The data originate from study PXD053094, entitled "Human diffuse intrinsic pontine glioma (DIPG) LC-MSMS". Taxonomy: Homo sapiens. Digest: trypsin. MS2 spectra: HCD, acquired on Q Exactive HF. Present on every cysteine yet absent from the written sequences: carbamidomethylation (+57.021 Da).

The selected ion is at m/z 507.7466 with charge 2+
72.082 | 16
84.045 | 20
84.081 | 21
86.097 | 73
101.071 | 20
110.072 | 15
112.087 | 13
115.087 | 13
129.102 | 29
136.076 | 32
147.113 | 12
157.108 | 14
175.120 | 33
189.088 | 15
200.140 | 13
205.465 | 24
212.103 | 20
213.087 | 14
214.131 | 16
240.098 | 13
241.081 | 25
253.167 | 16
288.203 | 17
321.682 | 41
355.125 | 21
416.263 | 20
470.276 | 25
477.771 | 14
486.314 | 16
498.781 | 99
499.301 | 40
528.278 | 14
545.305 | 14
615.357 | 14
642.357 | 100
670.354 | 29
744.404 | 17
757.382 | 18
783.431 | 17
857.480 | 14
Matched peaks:
ion	m/z
y1 +R	175.120
y2 +L	288.203
y3 +Q	416.263
y4 +E	545.305
y5 +P	642.357
y5 2+	321.682
y6 +D	757.382
y1-H2O	157.108
y4-NH3	528.278
b2-H2O	240.098
b2-NH3	241.081
b3-H2O	355.125
a1	101.071
int(DP)	213.087
immonium E-H2O	84.045
immonium L/I	86.097
immonium R-NH3	112.087
Candidate sequences:
#1 QEDPEQLR, 0.99
PTMs: none
Bond coverage: 6 of 7
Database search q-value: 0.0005
Precursor neutral mass: 1013.479 Da
Order not shown by the fragments: Q1-E2